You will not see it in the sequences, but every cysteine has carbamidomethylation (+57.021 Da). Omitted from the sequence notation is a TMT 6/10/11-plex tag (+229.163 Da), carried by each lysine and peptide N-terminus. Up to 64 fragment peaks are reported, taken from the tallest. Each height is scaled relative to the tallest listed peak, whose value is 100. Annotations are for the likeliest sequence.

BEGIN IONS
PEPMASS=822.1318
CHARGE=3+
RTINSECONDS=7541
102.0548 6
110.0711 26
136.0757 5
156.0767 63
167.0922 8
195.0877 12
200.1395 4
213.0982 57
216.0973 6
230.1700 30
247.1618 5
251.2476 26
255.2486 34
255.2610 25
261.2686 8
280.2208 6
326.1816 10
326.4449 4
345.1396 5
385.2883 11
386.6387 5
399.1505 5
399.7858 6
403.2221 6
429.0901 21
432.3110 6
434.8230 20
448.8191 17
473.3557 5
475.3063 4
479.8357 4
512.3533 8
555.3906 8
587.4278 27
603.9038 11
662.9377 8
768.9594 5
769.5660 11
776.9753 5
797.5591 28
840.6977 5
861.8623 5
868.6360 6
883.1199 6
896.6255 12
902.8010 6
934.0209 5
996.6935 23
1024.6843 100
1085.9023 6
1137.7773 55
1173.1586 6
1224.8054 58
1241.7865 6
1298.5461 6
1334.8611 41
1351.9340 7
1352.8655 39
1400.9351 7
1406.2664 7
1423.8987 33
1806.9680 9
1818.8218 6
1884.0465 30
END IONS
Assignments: Imm-E = 102.05; Imm-H = 110.07; y1 = 156.08; y2-H2O = 195.09; y2 = 213.10; int. SQ = 216.10; intact tag = 230.17; y3 = 326.18; int. SDAA = 345.14; b4++ = 448.82; b1 = 587.43; b7-H2O++ = 603.90; a3 = 769.57; b10++ = 776.98; b3 = 797.56; a4 = 868.64; b4 = 896.63; b13-NH3++ = 934.02; a5 = 996.69; b5 = 1024.68; b6 = 1137.78; b7 = 1224.81; b8-H2O = 1334.86; b8 = 1352.87; b9 = 1423.90; b13 = 1884.05
Assignment: KPIVQLSQAEESDAALLGH, 99%
Modified residues: only the fixed ones | Elemental formula: C103[13C]8H184N26[15N]2O34 | Calculated mass: 2463.3739 Da | Explained intensity: 69% | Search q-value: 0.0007 | Protein match: Histidine triad nucleotide binding protein 1 (A0A3Q2GJD5) | Location: 58-76 | Species: Cyprinodon variegatus | Stretches of unproven order: P2-I3, E11-D13, A14-L16

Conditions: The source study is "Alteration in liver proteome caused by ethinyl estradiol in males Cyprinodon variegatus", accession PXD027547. The biological material was derived from Cyprinodon variegatus. Sample conditions: run type: fraction series; material: liver; sex: male; TMT mix: 5 ethinyl estradiol 100 ng/L pools and 5 solvent control (DMSO) pools; time: 7 days exposure. Proteins were digested with trypsin. Mass spectrometer used: LTQ Orbitrap Elite.